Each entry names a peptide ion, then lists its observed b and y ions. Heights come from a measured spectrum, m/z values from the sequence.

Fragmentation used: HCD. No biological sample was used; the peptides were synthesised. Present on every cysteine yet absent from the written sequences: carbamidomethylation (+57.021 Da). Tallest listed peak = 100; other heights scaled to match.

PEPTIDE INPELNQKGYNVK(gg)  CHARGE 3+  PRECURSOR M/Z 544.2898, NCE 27
228.134	27	b2
261.156	21	y1
360.224	6	y2
454.230	2	b4
469.259	1	b8++
474.267	3	y3
532.778	1	y8++
589.320	3	y9++
637.330	2	y4
653.841	3	y10++
685.857	1	b12++
694.352	11	y5
702.367	100	y11++
759.389	7	y12++
822.447	2	y6
950.505	1	y7
1064.548	3	y8
1177.632	4	y9

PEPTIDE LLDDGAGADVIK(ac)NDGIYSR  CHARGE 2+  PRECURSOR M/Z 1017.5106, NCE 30
175.119	15	y1
227.175	18	b2
262.151	20	y2
342.202	12	b3
425.214	43	y3
457.229	5	b4
538.298	5	y4
585.288	6	b6
595.320	73	y5
642.309	4	b7
710.347	25	y6
713.346	4	b8
824.390	53	y7
828.373	17	b9
927.442	11	b10
994.495	100	y8
1107.579	60	y9
1206.648	32	y10
1321.675	53	y11
1392.712	17	y12
1449.733	51	y13
1520.770	9	y14
1577.792	10	y15

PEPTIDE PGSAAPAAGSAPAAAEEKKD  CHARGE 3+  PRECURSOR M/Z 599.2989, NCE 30
134.045	2	y1
155.081	4	b2
242.114	5	b3
262.140	11	y2
313.151	17	b4
360.182	3	y6++
384.188	31	b5
390.235	10	y3
395.701	8	y7++
431.219	1	y8++
479.746	100	y9++
481.241	4	b6
515.264	8	y10++
519.277	8	y4
552.278	12	b7
558.780	2	y11++
587.291	7	y12++
622.810	6	y13++
623.315	11	b8
648.320	11	y5
658.328	4	y14++
680.336	8	b9
706.854	80	y15++
719.357	20	y6
742.373	11	y16++
767.368	19	b10
790.394	22	y7
821.408	4	y18++
838.405	29	b11
861.431	16	y8
958.484	54	y9
1006.495	3	b13
1029.521	5	y10
1116.553	2	y11
1173.575	5	y12
1244.612	3	y13
1315.649	1	y14

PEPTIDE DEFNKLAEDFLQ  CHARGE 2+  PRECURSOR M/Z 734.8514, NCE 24
147.076	100	y1
245.077	10	b2
260.160	44	y2
392.145	5	b3
407.229	6	y3
506.188	4	b4
522.256	6	y4
531.741	14	b9++
605.275	17	b10++
612.817	5	y10++
634.283	5	b5
651.298	8	y5
661.817	9	b11++
722.336	5	y6
747.367	10	b6
818.404	18	b7
835.420	4	y7
947.447	13	b8
963.515	3	y8
1062.474	18	b9
1077.557	4	y9
1209.542	29	b10
1224.626	3	y10
1322.626	29	b11

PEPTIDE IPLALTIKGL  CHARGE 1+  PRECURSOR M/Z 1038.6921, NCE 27
211.144	4	b2
317.218	16	y3
324.228	3	b3
395.265	46	b4
430.302	7	y4
508.349	30	b5
531.350	24	y5
609.397	81	b6
644.434	11	y6
715.471	11	y7
722.481	76	b7
828.555	4	y8
850.576	100	b8
907.598	53	b9
925.608	18	y9

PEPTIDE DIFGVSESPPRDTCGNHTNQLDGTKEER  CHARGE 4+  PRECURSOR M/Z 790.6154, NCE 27
175.119	3	y1
229.118	36	b2
304.162	9	y2
360.188	4	y6++
376.187	7	b3
433.208	24	b4
532.277	7	b5
619.309	3	b6
645.818	3	y11++
714.347	3	y12++
719.368	9	y6
743.342	1	y19+++
775.693	19	y20+++
776.022	26	b21+++
804.703	20	y21+++
834.395	4	y7
835.383	4	b8
847.718	17	y22+++
876.728	100	y23+++
909.752	23	y24+++
928.758	77	y25+++
930.419	4	y16++
947.479	3	y8
977.781	79	y26+++
1106.987	3	b20++
1163.035	1	y20++
1163.530	3	b21++
1189.581	3	y10
1290.628	3	y11

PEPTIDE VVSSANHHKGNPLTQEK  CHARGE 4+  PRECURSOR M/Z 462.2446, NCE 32
147.113	18	y1
199.144	28	b2
276.155	13	y2
358.203	28	y6++
404.214	7	y3
430.230	2	y11+++
468.244	2	y12+++
491.923	9	y13+++
505.262	57	y4
507.783	12	y9++
520.934	21	y14+++
549.945	100	y15+++
558.288	16	b6
576.312	18	y10++
582.968	11	y16+++
618.346	14	y5
644.841	15	y11++
701.863	12	y12++
715.398	56	y6
737.381	24	y13++
780.898	26	y14++
824.414	35	y15++
886.463	26	y8
1014.558	12	y9
1151.617	8	y10

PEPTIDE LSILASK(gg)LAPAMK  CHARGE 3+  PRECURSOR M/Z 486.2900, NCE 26
147.113	18	y1
201.123	47	b2
223.625	7	y4++
278.153	8	y2
314.207	25	b3
315.686	4	y6++
414.253	10	b7++
436.755	13	y7++
446.243	100	y4
480.271	39	y8++
498.329	6	b5
515.789	41	y9++
517.280	57	y5
572.331	68	y10++
628.873	58	y11++
630.364	57	y6
672.389	80	y12++
959.534	16	y8
1030.571	24	y9
1143.655	6	y10